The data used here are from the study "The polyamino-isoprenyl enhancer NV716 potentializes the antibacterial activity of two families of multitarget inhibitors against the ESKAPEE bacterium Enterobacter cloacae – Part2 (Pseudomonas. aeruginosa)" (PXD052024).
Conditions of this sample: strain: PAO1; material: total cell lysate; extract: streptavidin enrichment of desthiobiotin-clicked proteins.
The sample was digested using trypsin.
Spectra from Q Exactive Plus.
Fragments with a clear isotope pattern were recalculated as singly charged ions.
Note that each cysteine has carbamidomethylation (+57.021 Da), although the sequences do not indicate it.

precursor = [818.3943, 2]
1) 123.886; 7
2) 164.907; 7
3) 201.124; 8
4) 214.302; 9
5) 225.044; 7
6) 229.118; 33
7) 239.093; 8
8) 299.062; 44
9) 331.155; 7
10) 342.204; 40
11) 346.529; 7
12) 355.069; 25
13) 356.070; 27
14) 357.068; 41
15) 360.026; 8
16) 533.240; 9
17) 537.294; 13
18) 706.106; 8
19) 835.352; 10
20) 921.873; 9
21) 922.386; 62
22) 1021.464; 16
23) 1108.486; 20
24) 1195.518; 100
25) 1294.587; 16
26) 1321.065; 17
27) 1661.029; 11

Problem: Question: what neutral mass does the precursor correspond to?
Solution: With 1.00728 as the proton mass, (m/z − 1.00728) × 2 = 1634.774 Da.

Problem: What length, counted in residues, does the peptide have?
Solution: Residue count: 17.

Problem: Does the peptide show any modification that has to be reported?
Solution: The answer is no.

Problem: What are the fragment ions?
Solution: 835.35 [y9], 922.39 [y10], 1021.46 [y11], 1108.49 [y12], 1195.52 [y13], 1294.59 [y14], 229.12 [b2], 342.20 [b3], 201.12 [a2]

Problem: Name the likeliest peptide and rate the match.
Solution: EVLVSSVSTGGSGGEDR 99%

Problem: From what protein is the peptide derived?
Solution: Protein hcp1 (hcp1, Q9I747), residues 104 to 120.

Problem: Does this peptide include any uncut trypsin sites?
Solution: The peptide contains none.